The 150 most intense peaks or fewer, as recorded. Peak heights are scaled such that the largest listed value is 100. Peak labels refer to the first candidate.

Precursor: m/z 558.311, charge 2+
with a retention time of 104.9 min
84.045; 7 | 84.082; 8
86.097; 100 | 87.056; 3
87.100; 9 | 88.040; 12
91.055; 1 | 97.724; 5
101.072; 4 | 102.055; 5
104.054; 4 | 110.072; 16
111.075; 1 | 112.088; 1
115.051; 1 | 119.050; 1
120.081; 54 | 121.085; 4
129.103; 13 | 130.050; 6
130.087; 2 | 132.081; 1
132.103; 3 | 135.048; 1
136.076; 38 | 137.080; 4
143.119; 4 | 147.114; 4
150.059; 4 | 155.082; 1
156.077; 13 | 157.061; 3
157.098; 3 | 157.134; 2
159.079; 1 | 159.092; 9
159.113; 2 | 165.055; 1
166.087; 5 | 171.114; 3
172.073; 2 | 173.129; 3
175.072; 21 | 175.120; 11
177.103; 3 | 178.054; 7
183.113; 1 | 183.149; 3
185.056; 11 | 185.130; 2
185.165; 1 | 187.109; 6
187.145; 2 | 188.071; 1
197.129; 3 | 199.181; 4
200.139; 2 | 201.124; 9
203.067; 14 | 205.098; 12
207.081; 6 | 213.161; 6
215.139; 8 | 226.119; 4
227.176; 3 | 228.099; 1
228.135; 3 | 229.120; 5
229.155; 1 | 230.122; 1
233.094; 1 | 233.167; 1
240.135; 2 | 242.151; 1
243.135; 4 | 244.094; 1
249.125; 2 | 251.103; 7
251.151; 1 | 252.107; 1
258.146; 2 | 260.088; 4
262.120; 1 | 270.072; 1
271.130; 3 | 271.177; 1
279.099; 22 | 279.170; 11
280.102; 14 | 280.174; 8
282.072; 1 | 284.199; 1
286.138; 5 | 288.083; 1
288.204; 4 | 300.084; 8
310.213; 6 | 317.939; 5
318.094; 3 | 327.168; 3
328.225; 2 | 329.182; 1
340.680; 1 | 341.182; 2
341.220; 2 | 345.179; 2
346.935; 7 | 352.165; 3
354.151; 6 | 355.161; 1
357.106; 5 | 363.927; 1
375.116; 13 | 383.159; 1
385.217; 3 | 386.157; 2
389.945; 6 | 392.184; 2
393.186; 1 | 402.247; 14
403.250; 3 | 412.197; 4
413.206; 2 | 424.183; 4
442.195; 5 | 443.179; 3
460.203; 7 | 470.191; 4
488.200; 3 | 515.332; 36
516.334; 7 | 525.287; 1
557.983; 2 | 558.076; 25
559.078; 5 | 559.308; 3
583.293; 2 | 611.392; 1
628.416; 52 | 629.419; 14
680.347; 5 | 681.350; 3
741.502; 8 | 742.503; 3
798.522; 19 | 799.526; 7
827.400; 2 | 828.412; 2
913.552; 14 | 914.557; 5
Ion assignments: y1 175.120 | y2 288.204 | y3 402.247 | y4 515.332 | y5 628.416 | y6 741.502 | y7 798.522 | y8 913.552 | b2 203.067 | b3 318.094 | b4 375.116 | b5 488.200 | b8 828.412 | y2-NH3 271.177 | y3-NH3 385.217 | y5-NH3 611.392 | b2-H2O 185.056 | b3-H2O 300.084 | b4-H2O 357.106 | b5-H2O 470.191 | a1 88.040 | a2 175.072 | a5 460.203 | int(GL-CO) 143.119 | int(GL) 171.114 | int(LL-CO) 199.181 | int(LN-CO) 200.139 | int(LL) 227.176 | int(LN) 228.135 | int(SDG) 260.088 | int(GLL) 284.199 | int(LLN) 341.220 | imm. L/I 86.097 | imm. N 87.056 | imm. R-NH3 112.088 | imm. L/I 13C 87.100 | y3 13C 403.250 | y4 13C 516.334 | y5 13C 629.419 | y6 13C 742.503 | y7 13C 799.526 | y8 13C 914.557
Putative peptide: DSDGLLLNLR (prob. 99%)
Mods: none | Elemental formula: C47H82N14O17 | Theoretical neutral mass: 1114.5982 Da | Matched intensity: 46% | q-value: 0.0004 | Taxon: Nematostella vectensis | Observed mass: 1114.607 Da | Cleavage: one end was not made by the enzyme | Stretches of unproven order: D1-S2

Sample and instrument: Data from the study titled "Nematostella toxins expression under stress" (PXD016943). Taxonomy: Nematostella vectensis. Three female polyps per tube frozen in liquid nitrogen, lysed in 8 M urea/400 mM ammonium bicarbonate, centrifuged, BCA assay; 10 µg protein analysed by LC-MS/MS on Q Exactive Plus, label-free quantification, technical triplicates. Digestion: trypsin. Fragmentation was carried out by HCD.